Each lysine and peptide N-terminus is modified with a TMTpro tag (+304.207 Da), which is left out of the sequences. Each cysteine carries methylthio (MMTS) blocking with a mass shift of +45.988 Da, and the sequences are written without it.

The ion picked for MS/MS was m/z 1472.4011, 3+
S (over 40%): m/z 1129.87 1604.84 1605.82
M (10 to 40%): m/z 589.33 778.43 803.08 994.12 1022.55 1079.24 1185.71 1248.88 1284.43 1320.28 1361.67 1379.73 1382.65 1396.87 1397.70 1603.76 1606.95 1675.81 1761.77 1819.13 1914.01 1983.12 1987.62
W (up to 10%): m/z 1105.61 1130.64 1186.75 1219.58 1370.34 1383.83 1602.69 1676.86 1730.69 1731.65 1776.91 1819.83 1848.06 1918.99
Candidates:
* HFPCGNVNYGYQ[Deamidated]QQGLPLEAATAPGAGHYEDTILK [very weak, 20%]
* HFPCGNVNYGYQQQ[Deamidated]GLPLEAATAPGAGHYEDTILK [very weak, 15%]
* HFPCGNVNYGYQQ[Deamidated]QGLPLEAATAPGAGHYEDTILK [very weak, 15%]
* HFPCGNVNYGYQQQGLPLEAATAPGAGHYEDTILK as its M+1 isotope [very weak, 15%]
Precursor neutral mass: 4414.181 Da
Peak labels, assuming the first:
- 589.33: b2
- 778.43: y4
- 803.08: y12++
- 1022.55: y6
- 1079.24: b16++
- 1105.61: b7
- 1129.87: y19++
- 1185.71: y7
- 1186.75: y7 iso1
- 1219.58: b8
- 1248.88: b19++
- 1320.28: b21++
- 1361.67: y9-H2O or b22-H2O++
- 1379.73: y9
- 1382.65: b9
- 1383.83: b9 iso1
- 1602.69: b11
- 1604.84: y12
- 1605.82: y12 iso1
- 1675.81: y13
- 1676.86: y13 iso1
- 1761.77: b30++
- 1776.91: y14
- 1819.13: b31++
- 1848.06: y15
- 1914.01: y33++
- 1918.99: y16
- 1983.12: b34++
- 1987.62: y34++

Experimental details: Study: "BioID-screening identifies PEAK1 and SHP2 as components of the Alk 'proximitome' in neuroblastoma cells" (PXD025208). Sample from Homo sapiens. Conditions of this sample: strain: neuroblastoma cell line expressing inducible ALK-BirA*; material: cells; extract: streptavidin pull-down of biotinylated proteins. Peptides were generated by digestion with trypsin. Instrument used: Orbitrap Fusion Lumos. Fragmentation used: CID. MS2 resolution: low (0.5 m/z tolerance).